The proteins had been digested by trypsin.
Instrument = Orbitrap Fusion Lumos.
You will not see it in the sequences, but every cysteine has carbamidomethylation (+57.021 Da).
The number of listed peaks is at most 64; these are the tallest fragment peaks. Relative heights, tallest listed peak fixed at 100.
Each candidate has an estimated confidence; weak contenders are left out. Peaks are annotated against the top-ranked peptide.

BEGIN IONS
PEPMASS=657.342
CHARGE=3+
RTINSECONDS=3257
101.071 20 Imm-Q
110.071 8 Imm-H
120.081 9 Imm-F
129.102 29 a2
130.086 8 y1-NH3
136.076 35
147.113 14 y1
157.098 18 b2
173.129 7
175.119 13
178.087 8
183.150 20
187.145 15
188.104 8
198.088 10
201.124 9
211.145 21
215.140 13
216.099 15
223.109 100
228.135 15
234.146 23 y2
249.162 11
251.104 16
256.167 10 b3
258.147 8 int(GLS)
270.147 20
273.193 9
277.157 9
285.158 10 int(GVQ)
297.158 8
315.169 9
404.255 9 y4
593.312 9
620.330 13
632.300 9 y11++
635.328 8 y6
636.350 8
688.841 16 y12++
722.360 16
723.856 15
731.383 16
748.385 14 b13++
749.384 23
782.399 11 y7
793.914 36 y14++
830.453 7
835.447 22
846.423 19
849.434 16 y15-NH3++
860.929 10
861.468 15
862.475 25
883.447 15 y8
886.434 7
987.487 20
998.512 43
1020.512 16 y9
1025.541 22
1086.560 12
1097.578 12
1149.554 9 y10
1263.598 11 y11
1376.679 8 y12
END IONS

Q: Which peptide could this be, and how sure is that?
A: VGVQPILNEHTFCAGLSK
Conf.: 0.99

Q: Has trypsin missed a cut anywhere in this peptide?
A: No, none.

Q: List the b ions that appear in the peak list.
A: b2, b3 and b13.